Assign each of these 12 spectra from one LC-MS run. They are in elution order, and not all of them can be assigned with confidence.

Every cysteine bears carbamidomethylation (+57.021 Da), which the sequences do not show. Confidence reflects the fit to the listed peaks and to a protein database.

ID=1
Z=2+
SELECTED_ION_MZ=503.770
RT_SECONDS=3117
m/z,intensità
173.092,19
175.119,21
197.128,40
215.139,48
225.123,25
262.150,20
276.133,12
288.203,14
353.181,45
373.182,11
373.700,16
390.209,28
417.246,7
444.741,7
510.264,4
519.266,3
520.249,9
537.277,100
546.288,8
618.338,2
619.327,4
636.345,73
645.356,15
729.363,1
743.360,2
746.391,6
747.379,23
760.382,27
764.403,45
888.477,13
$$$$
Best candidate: ELQVFQSR
Match confidence: 99%
Next best: -
Taxon: Salmo salar
Precursor neutral mass: 1005.525 Da
Fragment matches: {"y(1)": 175.119, "a(2)": 215.139, "b(2)-H2O": 225.123, "y(2)": 262.150, "internal FQ": 276.133, "b(3)-H2O": 353.181, "y(3)-NH3": 373.182, "y(6)-H2O(2+)": 373.700, "y(3)": 390.209, "y(4)-H2O": 519.266, "y(4)-NH3": 520.249, "y(4)": 537.277, "y(5)-H2O": 618.338, "y(5)": 636.345, "y(6)-H2O": 746.391, "y(6)-NH3": 747.379, "y(6)": 764.403}

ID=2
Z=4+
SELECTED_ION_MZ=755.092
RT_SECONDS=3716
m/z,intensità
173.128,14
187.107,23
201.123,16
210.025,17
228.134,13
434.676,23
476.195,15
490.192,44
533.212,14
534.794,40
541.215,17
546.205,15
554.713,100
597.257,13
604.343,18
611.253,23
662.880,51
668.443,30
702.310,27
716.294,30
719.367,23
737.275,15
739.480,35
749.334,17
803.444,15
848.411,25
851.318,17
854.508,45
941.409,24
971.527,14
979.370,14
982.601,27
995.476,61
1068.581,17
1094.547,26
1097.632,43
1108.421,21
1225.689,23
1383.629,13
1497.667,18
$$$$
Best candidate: [+43.0058]-GSHSHGMGGQEIVTVNCEVFENENSKK
Match confidence: 40%
Next best: -
Precursor neutral mass: 3016.339 Da
Fragment matches: {"internal VT-CO": 173.128, "internal VT": 201.123, "b(10)(2+)": 490.192, "b(11)-NH3(2+)": 546.205, "b(11)(2+)": 554.713, "b(12)(2+)": 611.253, "b(14)-H2O(2+)": 702.310, "y(6)": 719.367, "b(7)": 737.275, "y(12)(2+)": 749.334, "y(7)": 848.411, "b(9)": 851.318, "b(10)": 979.370, "y(8)": 995.476, "y(9)": 1094.547, "b(11)": 1108.421, "y(11)": 1383.629, "y(12)": 1497.667}

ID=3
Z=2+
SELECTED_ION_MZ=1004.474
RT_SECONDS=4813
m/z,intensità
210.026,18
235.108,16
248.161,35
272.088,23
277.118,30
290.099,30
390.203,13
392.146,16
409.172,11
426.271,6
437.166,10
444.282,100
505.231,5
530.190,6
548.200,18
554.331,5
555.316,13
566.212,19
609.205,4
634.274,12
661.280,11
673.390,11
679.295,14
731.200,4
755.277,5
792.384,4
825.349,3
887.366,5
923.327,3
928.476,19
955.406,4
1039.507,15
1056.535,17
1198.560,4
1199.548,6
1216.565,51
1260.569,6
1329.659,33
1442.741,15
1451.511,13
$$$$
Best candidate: SSDFELLCQD[-18.0106]GTTQPVTK
Match confidence: 65%
Next best: SSDFELLCQDGT[-18.0106]TQPVTK - 20%
These differ only in where the modification sits.
Precursor neutral mass: 2006.933 Da
Fragment matches (best match): {"y(2)": 248.161, "b(3)-H2O": 272.088, "internal FE": 277.118, "b(3)": 290.099, "internal FEL": 390.203, "internal DFE": 392.146, "a(4)": 409.172, "y(4)-H2O": 426.271, "b(4)": 437.166, "y(4)": 444.282, "internal DFEL": 505.231, "b(5)-H2O": 548.200, "y(5)-H2O": 554.331, "y(5)-NH3": 555.316, "b(5)": 566.212, "b(6)-H2O": 661.280, "y(6)": 673.390, "b(6)": 679.295, "b(7)": 792.384, "y(9)": 928.476, "y(10)-NH3": 1039.507, "y(10)": 1056.535, "y(11)-H2O": 1198.560, "y(11)-NH3": 1199.548, "y(11)": 1216.565, "y(12)": 1329.659, "y(13)": 1442.741}

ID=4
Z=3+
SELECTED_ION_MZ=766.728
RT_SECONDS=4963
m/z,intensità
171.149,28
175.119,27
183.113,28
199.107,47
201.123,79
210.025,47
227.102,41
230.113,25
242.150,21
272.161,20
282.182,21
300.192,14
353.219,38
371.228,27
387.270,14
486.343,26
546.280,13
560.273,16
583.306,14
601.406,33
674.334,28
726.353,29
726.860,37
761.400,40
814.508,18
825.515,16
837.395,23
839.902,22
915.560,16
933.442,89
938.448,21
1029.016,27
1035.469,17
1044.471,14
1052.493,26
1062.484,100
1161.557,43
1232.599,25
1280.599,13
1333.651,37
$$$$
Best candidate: TQIM[+15.9949]KEGLVDINTYQNWAR at M+2
Match confidence: 90%
Next best: -
Taxon: Salmo salar
Precursor neutral mass: 2297.162 Da (M+2 peak)
Fragment matches: {"y(1)": 175.119, "b(2)": 230.113, "y(4)": 546.280, "y(5)": 674.334, "y(6)": 837.395, "y(14)(2+)": 839.902, "y(7)": 938.448, "y(8)-NH3": 1035.469, "y(8)": 1052.493, "y(10)": 1280.599}

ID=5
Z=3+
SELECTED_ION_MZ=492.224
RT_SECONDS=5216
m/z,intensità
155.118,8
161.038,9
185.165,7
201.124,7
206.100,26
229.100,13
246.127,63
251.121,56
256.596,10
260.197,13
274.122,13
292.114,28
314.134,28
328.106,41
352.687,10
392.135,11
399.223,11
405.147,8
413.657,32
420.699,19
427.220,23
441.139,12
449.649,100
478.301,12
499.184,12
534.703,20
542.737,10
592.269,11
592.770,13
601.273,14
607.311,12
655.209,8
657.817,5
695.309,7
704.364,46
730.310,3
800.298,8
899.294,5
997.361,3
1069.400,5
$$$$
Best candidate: CLVEDAGDVAFIK with a calcium ion in place of two protons (+37.947 Da); the site is not settled
Match confidence: 40%
Next best: -
Precursor neutral mass: 1473.650 Da
Fragment matches: {"a(2)": 246.127, "y(2)": 260.197, "b(2)": 274.122, "y(4)": 478.301, "y(10)-H2O(2+)": 542.737, "y(11)-H2O(2+)": 592.269, "y(11)-H2O(2+)+i": 592.770, "y(11)(2+)": 601.273, "b(5)": 655.209, "y(12)(2+)": 657.817, "b(9)": 997.361}

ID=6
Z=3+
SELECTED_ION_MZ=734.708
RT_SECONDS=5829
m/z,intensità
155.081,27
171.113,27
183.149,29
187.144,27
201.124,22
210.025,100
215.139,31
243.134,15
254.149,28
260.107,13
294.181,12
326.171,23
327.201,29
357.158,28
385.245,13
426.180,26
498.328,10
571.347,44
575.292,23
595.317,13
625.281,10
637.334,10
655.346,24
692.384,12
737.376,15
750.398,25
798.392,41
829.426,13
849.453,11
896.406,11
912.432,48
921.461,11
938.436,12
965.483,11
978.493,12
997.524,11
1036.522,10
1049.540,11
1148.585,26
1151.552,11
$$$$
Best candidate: QVRPMADNLQAQ[+0.9840]FMPLVDK
Match confidence: 90%
Next best: -
Taxon: Salmo salar
Precursor neutral mass: 2201.102 Da
Fragment matches: {"y(5)": 571.347, "y(11)-NH3(2+)": 637.334, "b(7)": 798.392, "y(7)": 849.453, "b(8)": 912.432, "b(16)(2+)": 921.461, "y(8)": 978.493, "y(9)": 1049.540}

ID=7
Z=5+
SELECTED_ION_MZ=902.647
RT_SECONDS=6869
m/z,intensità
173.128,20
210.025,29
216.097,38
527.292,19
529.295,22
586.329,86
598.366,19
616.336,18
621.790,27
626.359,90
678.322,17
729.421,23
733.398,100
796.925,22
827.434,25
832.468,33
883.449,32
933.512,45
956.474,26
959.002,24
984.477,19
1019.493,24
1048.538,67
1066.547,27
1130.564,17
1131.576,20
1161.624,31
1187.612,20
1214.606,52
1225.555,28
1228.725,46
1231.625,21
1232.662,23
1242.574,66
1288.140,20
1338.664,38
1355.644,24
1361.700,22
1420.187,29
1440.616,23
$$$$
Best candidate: ERQLVSNENGDLVSQYTDSLESQHAFAKEAIDTVFPSNIR at M+1
Match confidence: 90%
Next best: -
Taxon: Salmo salar
Precursor neutral mass: 4508.199 Da (M+1 peak)
Fragment matches: {"internal SQ": 216.097, "b(4)": 527.292, "y(5)": 586.329, "a(5)": 598.366, "b(11)(2+)": 621.790, "b(5)": 626.359, "b(12)(2+)": 678.322, "y(6)": 733.398, "b(7)": 827.434, "y(7)": 832.468, "y(8)": 933.512, "b(8)": 956.474, "y(9)": 1048.538, "y(20)(2+)": 1130.564, "y(10)": 1161.624, "y(11)": 1232.662, "b(11)": 1242.574, "y(23)(2+)": 1288.140, "y(24)(2+)": 1338.664, "b(12)": 1355.644, "y(12)": 1361.700, "y(25)(2+)": 1420.187}

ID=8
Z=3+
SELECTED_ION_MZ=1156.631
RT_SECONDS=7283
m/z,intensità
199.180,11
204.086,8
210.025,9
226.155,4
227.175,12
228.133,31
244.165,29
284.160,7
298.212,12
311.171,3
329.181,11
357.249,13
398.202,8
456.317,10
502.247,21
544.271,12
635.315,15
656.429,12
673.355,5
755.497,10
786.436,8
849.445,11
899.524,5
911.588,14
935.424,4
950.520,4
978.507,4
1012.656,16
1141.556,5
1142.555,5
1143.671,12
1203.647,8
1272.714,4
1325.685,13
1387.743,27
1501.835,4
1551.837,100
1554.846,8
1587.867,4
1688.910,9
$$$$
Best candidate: HALAISPVDPPGTPNVIDVTRDTVTLKWDIPK at M+2
Match confidence: 55%
Next best: -
Precursor neutral mass: 3466.871 Da (M+2 peak)
Fragment matches: {"y(2)": 244.165, "y(3)": 357.249, "y(6)": 786.436, "y(7)": 899.524, "y(16)(2+)": 950.520, "y(23)-H2O(2+)": 1272.714, "y(13)-H2O": 1554.846}

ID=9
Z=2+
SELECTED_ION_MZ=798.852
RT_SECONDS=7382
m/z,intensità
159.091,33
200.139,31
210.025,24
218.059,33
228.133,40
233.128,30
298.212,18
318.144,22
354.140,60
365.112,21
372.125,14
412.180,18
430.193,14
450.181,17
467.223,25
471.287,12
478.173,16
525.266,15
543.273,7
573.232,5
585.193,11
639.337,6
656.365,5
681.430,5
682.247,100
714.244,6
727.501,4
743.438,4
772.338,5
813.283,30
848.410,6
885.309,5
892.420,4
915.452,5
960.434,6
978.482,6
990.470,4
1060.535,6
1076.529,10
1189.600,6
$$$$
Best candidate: NLDSLLQMPYGCGE
Match confidence: 99%
Next best: -
Precursor neutral mass: 1595.689 Da
Fragment matches: {"a(2)": 200.139, "internal GC": 218.059, "b(2)": 228.133, "internal PYG": 318.144, "y(3)": 365.112, "b(4)-H2O": 412.180, "b(4)": 430.193, "internal PYGC": 478.173, "b(5)-H2O": 525.266, "b(5)": 543.273, "y(5)": 585.193, "b(6)-NH3": 639.337, "b(6)": 656.365, "y(6)": 682.247, "y(7)": 813.283, "b(8)": 915.452}

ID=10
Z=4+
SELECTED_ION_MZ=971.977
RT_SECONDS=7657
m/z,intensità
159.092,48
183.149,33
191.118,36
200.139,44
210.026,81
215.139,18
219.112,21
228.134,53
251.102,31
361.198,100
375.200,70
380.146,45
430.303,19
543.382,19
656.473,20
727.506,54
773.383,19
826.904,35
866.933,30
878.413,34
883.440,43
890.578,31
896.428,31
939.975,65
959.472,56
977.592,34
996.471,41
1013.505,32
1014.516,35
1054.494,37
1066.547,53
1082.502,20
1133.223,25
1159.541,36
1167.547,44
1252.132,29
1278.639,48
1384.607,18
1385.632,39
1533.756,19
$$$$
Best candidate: LRNEM[+15.9949]LFMEVHHVLIFFTDGAYNMGGSPENTVAK at M+1
Match confidence: 50%
Next best: LRNEMLFM[+15.9949]EVHHVLIFFTDGAYNMGGSPENTVAK at M+1 - 10%
These differ only in where the modification sits.
Precursor neutral mass: 3883.879 Da (M+1 peak)
Fragment matches (best match): {"y(2)-H2O": 200.139, "b(6)": 773.383, "b(13)(2+)": 826.904, "b(14)(2+)": 883.440, "b(15)(2+)": 939.975, "y(10)": 959.472, "b(16)(2+)": 1013.505, "y(31)(3+)": 1167.547}

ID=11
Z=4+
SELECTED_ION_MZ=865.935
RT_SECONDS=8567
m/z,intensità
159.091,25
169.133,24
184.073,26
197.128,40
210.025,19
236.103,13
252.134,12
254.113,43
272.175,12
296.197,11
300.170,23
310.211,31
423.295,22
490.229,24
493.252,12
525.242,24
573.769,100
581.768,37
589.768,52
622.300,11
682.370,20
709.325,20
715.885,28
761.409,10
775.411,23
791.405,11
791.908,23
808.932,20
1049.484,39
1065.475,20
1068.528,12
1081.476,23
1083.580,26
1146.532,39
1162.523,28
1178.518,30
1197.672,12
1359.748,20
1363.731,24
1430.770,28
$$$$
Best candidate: unidentified
Precursor neutral mass: 3459.711 Da

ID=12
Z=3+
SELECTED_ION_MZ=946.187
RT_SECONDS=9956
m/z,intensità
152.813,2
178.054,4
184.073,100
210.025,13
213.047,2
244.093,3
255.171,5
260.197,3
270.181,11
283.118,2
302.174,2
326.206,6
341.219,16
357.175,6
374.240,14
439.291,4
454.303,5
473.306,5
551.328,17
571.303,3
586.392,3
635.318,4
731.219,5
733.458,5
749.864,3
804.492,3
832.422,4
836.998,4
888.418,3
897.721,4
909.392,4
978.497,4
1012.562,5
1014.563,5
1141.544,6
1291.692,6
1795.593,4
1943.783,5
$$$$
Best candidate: QDLITLTQVYAVSLEDLEAFLVNLK at M+1
Match confidence: 90%
Next best: -
Taxon: Salmo salar
Precursor neutral mass: 2835.539 Da (M+1 peak)
Fragment matches: {"b(2)": 244.093, "y(2)": 260.197, "b(3)": 357.175, "y(3)": 374.240, "y(4)": 473.306, "b(5)": 571.303, "y(5)": 586.392, "y(6)": 733.458, "y(7)": 804.492, "b(9)": 1012.562}

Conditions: In terms of species, the sample is from Salmo salar. Atlantic salmon were fed a fishmeal control diet or diets with soybean meal and/or Candida utilis yeast to study distal intestine responses and plasma proteome changes. Plasma from four fish per diet (fishmeal, soybean meal, soybean meal plus 200 g/kg C. utilis, fishmeal plus 200 g/kg C. utilis) was sampled after 30 days of feeding and analysed by label-free proteomics. Conditions of this sample: material: blood plasma. Digestion enzyme: trypsin. Data were collected on Q Exactive.